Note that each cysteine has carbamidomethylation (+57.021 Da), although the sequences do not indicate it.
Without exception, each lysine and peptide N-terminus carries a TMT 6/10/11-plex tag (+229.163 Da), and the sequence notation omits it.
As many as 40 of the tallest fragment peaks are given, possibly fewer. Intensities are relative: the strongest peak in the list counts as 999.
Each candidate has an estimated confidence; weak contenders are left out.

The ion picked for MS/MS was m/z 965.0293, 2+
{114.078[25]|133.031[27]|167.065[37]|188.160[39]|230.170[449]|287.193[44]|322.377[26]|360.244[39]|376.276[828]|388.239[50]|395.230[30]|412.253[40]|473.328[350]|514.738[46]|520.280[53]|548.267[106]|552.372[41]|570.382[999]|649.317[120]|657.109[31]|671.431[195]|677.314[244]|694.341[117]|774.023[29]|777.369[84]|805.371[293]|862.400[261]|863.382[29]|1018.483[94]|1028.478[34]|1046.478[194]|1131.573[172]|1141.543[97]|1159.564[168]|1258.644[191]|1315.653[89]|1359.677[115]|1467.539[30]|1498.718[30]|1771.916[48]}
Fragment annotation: 230.170 = tag ion | 287.193 = b1 | 360.244 = a2 | 376.276 = y1 | 388.239 = b2 | 395.230 = internal VTPP | 473.328 = y2 | 520.280 = a3 | 548.267 = b3 | 552.372 = y3-H2O | 570.382 = y3 | 649.317 = a4 | 671.431 = y4 | 677.314 = b4 | 805.371 = b5 | 862.400 = b6 | 1018.483 = a8 | 1028.478 = b8-H2O | 1046.478 = b8 | 1131.573 = a9 | 1141.543 = b9-H2O | 1159.564 = b9 | 1258.644 = b10 | 1359.677 = b11
Proposed sequence: GTCEQGPSIVTPPK
How sure: secure
Modified residues: only the fixed ones
Precursor error: -0.1 ppm
Share of listed intensity explained: 88%
From protein: Insulin-like growth factor-binding protein 7 (IGFBP7, Q16270)
Observed mass: 1928.044 Da
Residues whose order the peaks leave open: P7-S8

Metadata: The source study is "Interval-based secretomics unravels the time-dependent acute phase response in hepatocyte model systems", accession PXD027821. Origin (species): Homo sapiens. The sample: material: secretome (cell culture supernatant). Proteins were digested with trypsin. Instrument: Q Exactive.